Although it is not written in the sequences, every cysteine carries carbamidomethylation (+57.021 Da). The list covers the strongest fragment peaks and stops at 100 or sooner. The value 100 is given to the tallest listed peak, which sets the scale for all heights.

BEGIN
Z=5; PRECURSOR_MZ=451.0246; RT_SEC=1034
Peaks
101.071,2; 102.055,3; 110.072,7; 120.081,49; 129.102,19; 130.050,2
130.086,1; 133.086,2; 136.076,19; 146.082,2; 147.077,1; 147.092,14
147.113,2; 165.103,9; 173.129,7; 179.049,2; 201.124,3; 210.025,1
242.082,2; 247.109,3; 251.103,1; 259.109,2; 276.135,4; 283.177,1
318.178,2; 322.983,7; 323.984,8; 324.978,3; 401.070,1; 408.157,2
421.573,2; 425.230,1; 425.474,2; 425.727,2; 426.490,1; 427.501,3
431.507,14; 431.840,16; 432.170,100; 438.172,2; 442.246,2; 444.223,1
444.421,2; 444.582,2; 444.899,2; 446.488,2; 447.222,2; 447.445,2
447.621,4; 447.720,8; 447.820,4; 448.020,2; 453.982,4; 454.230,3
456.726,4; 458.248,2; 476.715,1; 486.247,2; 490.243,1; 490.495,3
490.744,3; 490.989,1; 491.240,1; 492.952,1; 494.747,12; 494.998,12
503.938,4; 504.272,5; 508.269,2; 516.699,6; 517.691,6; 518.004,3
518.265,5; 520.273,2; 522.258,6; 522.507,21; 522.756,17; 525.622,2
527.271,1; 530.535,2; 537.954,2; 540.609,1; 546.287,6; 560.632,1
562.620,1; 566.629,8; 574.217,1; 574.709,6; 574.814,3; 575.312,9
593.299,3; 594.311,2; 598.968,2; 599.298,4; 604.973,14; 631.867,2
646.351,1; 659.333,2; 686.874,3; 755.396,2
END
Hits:
1. FQYDSTHGKFHGTVKAENGK | 99%
Modifications: none; Intensity explained: 30%; Cleavages seen: 11 of 19; Protein match: Glyceraldehyde-3-phosphate dehydrogenase (GAPDH, P04406); Location: 47-66; Organism: Homo sapiens; Precursor neutral mass: 2250.087 Da
What each peak is: 101.071: Q immonium; 102.055: E immonium; 110.072: H immonium; 120.081: F immonium; 129.102: y1-H2O; 130.086: y1-NH3; 136.076: Y immonium; 147.113: y1; 259.109: b2-NH3; 276.135: b2; 318.178: y3; 447.222: y4; 447.621: p-NH3 5+; 447.820: p-NH3 5+ isotope; 448.020: p-NH3 5+ 2nd isotope; 458.248: y13 3+; 503.938: y14 3+; 504.272: y14 3+ isotope; 518.265: y5; 566.629: y16 3+; 594.311: y11 2+; 604.973: y17 3+; 646.351: y6; 659.333: y18 3+; 686.874: y13 2+; 755.396: y14 2+

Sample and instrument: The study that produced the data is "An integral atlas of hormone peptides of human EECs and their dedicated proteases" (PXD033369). Organism of origin: Homo sapiens. The sample: genotype: wild type. Protease: none. Acquired on Orbitrap Exploris 480.